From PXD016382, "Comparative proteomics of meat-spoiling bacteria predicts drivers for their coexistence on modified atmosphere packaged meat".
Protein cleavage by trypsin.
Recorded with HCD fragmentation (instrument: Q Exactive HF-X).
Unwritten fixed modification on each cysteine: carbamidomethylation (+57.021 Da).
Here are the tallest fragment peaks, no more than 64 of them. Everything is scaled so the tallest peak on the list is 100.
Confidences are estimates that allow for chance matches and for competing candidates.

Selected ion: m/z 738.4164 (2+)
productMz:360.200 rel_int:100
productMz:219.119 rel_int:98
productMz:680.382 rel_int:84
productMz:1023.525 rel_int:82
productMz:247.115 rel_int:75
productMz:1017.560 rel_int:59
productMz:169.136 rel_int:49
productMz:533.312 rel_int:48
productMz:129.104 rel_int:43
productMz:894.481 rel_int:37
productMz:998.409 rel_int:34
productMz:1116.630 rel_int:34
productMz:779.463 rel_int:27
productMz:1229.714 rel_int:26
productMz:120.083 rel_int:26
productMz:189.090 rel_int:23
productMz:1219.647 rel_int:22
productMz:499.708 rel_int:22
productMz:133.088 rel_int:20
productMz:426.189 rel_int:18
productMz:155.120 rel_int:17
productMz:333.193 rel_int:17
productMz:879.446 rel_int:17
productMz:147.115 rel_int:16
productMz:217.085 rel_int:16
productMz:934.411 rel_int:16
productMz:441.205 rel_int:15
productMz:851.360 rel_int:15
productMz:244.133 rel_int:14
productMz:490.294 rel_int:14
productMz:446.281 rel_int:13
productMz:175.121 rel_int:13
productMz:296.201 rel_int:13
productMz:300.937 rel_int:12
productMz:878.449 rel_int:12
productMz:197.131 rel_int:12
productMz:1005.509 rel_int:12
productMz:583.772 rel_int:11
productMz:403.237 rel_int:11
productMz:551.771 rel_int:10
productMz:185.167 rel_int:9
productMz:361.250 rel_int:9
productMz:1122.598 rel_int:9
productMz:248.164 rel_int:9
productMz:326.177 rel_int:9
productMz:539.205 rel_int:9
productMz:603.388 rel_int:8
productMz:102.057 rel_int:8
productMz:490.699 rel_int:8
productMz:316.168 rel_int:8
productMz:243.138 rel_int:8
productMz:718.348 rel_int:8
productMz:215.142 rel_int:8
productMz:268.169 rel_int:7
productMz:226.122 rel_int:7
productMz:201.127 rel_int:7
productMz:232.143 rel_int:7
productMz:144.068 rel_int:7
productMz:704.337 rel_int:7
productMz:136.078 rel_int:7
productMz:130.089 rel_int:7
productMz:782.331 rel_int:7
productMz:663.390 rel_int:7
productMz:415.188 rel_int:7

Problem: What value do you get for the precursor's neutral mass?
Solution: That works out to 1474.818 Da: (m/z − 1.00728) × 2.

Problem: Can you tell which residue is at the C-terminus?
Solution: Lysine, symbol K.

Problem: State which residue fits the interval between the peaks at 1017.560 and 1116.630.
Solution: Delta = 99.070; match: valine (V) (residue mass 99.068).

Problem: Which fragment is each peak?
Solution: 102.057: immonium E, 129.104: y1-H2O, 130.089: y1-NH3, 147.115: y1, 219.119: a2, 247.115: b2, 248.164: y2, 296.201: b3-CH4SO, 360.200: b3, 361.250: y3, 415.188: internal VGEE, 490.294: y4, 1017.560: y9, 1116.630: y10, 1229.714: y11

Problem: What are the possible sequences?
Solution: M[+15.9949]VLVGEEVIELTK, 0.99

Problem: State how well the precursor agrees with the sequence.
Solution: The mass error is +15.5 ppm, as the calculated m/z is 738.4049.

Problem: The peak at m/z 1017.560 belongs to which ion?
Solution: m/z 1017.560 is identified as y9, representing the last 9 residues (GEEVIELTK), charge 1+.